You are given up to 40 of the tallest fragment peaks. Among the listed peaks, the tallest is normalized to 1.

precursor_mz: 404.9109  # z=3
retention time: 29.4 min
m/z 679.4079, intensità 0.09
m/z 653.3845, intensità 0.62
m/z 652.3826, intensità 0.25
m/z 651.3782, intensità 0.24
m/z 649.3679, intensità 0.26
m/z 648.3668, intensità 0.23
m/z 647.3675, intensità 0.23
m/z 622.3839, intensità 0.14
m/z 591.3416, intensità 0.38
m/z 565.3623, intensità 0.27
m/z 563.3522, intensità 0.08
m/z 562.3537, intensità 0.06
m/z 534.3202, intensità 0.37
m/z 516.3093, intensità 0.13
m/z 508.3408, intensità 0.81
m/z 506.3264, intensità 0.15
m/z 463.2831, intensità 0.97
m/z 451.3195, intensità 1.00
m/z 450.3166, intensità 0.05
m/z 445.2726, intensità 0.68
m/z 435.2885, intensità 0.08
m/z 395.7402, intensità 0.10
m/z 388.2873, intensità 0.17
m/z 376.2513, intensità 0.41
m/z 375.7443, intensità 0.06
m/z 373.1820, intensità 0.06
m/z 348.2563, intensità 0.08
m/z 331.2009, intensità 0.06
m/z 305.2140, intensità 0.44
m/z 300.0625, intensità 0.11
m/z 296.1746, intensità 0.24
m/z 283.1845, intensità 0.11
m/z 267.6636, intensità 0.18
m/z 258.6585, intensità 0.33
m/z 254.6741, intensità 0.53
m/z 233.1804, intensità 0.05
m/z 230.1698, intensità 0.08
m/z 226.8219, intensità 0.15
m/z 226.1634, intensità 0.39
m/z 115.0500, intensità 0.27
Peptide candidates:
* [TMTpro]-ASAGGGGK[TMTpro] 0.99
Calculated mass: 1211.7119 Da | Error: -0.9 ppm | Explained intensity: 69% | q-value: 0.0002 | From protein: Pyruvate carboxylase (Bd3861, Q6MGR3) | Residues: 161-168 | Species: Bdellovibrio bacteriovorus | Observed mass: 1211.711 Da
Interpreted peaks:
m/z 679.4079, intensità 0.09 <y(5)>
m/z 653.3845, intensità 0.62 <?>
m/z 652.3826, intensità 0.25 <?>
m/z 651.3782, intensità 0.24 <?>
m/z 649.3679, intensità 0.26 <?>
m/z 648.3668, intensità 0.23 <b(5)>
m/z 647.3675, intensità 0.23 <?>
m/z 622.3839, intensità 0.14 <y(4)>
m/z 591.3416, intensità 0.38 <b(4)>
m/z 565.3623, intensità 0.27 <y(3)>
m/z 563.3522, intensità 0.08 <?>
m/z 562.3537, intensità 0.06 <?>
m/z 534.3202, intensità 0.37 <b(3)>
m/z 516.3093, intensità 0.13 <b(3)-H2O>
m/z 508.3408, intensità 0.81 <y(2)>
m/z 506.3264, intensità 0.15 <a(3)>
m/z 463.2831, intensità 0.97 <b(2)>
m/z 451.3195, intensità 1.00 <y(1)>
m/z 450.3166, intensità 0.05 <?>
m/z 445.2726, intensità 0.68 <b(2)-H2O>
m/z 435.2885, intensità 0.08 <a(2)>
m/z 395.7402, intensità 0.10 <?>
m/z 388.2873, intensità 0.17 <?>
m/z 376.2513, intensità 0.41 <b(1)>
m/z 375.7443, intensità 0.06 <?>
m/z 373.1820, intensità 0.06 <?>
m/z 348.2563, intensità 0.08 <a(1)>
m/z 331.2009, intensità 0.06 <?>
m/z 305.2140, intensità 0.44 <intact tag>
m/z 300.0625, intensità 0.11 <?>
m/z 296.1746, intensità 0.24 <?>
m/z 283.1845, intensità 0.11 <y(3)++>
m/z 267.6636, intensità 0.18 <?>
m/z 258.6585, intensità 0.33 <?>
m/z 254.6741, intensità 0.53 <y(2)++>
m/z 233.1804, intensità 0.05 <?>
m/z 230.1698, intensità 0.08 <?>
m/z 226.8219, intensità 0.15 <?>
m/z 226.1634, intensità 0.39 <y(1)++>
m/z 115.0500, intensità 0.27 <int(GG)>

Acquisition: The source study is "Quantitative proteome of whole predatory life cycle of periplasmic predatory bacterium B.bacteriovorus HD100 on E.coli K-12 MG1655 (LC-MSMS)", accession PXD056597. Species sampled: Bdellovibrio bacteriovorus HD100. The sample: strain: HD100 and K-12 MG1655; material: cell pellet; genotype: wild type; medium: Ca/HEPES buffer. Proteolytic enzyme: trypsin. The data come from Orbitrap Fusion Lumos.